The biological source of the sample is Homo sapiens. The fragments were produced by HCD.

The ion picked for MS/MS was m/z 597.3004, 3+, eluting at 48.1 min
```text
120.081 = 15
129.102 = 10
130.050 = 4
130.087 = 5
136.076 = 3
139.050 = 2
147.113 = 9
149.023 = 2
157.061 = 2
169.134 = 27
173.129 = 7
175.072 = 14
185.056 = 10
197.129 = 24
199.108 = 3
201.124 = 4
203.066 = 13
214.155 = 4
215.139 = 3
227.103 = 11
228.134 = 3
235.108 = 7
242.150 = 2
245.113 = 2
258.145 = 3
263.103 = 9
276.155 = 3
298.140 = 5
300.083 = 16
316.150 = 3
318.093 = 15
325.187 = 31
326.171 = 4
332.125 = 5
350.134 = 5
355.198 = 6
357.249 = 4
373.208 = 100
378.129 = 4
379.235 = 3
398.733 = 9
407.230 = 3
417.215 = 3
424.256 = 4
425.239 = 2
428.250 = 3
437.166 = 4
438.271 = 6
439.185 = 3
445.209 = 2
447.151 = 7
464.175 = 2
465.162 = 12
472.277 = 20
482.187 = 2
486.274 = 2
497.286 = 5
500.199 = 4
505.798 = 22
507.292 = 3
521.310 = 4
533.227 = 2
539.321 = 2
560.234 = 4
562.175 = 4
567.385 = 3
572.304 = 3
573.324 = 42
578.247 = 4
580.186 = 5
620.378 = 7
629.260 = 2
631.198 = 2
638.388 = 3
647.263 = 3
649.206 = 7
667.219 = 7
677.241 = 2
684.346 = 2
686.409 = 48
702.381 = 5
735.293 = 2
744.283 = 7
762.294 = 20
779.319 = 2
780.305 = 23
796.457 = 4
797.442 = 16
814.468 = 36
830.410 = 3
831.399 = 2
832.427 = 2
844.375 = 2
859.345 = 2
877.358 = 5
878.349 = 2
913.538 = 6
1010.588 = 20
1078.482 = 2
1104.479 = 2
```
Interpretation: DSN[Deamidated]FDSLPVQITVPEK
Probability: 99%
Other possibilities: none in contention
Modified residues: deamidation on N3
Molecular formula: C79H124N18O29
Mass error: +0.7 ppm
Bond coverage: 14 of 15
Source protein: Disintegrin and metalloproteinase domain-containing protein 2 (ADAM2, Q99965)
Protein positions: 17-32
Precursor neutral mass: 1788.879 Da
Order taken from the database: D1-S2
Interpreted peaks: 373.208 [y3]; 686.409 [y6]; 573.324 [y5]; 814.468 [y7]; 325.187 [internal PVQ]; 169.134 [internal PV-CO]; 197.129 [internal PV]; 780.305 [b7]; 505.798 [y9++]; 472.277 [y4]; 1010.588 [y9]; 762.294 [b7-H2O]; 797.442 [y7-NH3]; 300.083 [b3-H2O]; 318.093 [b3]; 120.081 [Imm-F]; 175.072 [a2]; 203.066 [b2]; 465.162 [b4]; 227.103 [internal PE]; 129.102 [y1-H2O]; 185.056 [b2-H2O]; 263.103 [internal N[Deamidated]F]; 147.113 [y1]; 398.733 [y7-H2O++]; 447.151 [b4-H2O]; 667.219 [b6]; 649.206 [b6-H2O]; 173.129 [internal SL-CO]; 235.108 [internal N[Deamidated]F-CO]; 355.198 [y3-H2O]; 913.538 [y8]; 438.271 [internal LPVQ]; 332.125 [internal SN[Deamidated]F-H2O]; 350.134 [internal SN[Deamidated]F]; 877.358 [b8]; 298.140 [internal DSL-H2O]; 580.186 [b5]; 497.286 [y9-NH3++]; 130.087 [y1-NH3]; 378.129 [internal N[Deamidated]FD]; 214.155 [internal QI-CO]; 201.124 [internal SL]; 326.171 [internal VPE]; 437.166 [a4]; 796.457 [y7-H2O]; 562.175 [b5-H2O]; 276.155 [y2]; 228.134 [internal VQ]; 215.139 [internal IT]; 638.388 [internal PVQITV]; 199.108 [internal PE-CO]; 316.150 [internal DSL]; 258.145 [y2-H2O]; 539.321 [internal PVQIT]; 859.345 [b8-H2O]; 1104.479 [b10]; 242.150 [internal QI]